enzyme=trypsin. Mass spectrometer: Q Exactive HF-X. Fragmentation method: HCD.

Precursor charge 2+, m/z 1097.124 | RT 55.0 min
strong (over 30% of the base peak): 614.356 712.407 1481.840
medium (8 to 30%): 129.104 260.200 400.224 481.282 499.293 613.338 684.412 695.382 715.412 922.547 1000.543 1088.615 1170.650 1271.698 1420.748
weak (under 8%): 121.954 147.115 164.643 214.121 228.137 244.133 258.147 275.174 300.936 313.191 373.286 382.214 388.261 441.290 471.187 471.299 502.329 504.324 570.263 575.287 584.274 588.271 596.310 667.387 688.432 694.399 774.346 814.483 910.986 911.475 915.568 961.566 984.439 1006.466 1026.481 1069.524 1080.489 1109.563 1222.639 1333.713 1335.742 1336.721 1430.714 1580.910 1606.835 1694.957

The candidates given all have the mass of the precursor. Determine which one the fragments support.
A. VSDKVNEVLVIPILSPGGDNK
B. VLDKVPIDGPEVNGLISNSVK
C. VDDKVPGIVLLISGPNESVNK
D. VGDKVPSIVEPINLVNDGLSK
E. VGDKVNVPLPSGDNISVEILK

Result: E, VGDKVNVPLPSGDNISVEILK. Ion matches (b and y): 1 for A, 1 for B, 1 for C, 5 for D and 17 for E.

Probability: 99%
Explained peaks:
a2: 129.104
y1: 147.115
int VN: 214.121
a3: 244.133
y2: 260.200
int VNV: 313.191
y3: 373.286
b4-18: 382.214
b4: 400.224
int KVNV: 441.290
int PSGDN: 471.187
a5: 471.299
b5-18: 481.282
b5: 499.293
y4: 502.329
int PSGDNI: 584.274
b6-17: 596.310
b6: 613.338
a7: 684.412
y6: 688.432
b7-18: 694.399
b7-17: 695.382
b7: 712.407
b18^2: 910.986
y8: 915.568
b9: 922.547
y18^2: 961.566
precursor-17^2: 1088.615
y12: 1271.698
y14: 1481.840
y15: 1580.910
y16: 1694.957
Likely also present: GAVSDSAWSYAVGEVTPEIQK (2+, m/z 1097.55): b3 228.137, y2 275.174, y3 388.261, b7 588.271, y5 614.356, y6 715.412, b8 774.346, y7 814.483, y9 1000.543, y11 1170.650, y12 1333.713, y13 1420.748, y14 1606.835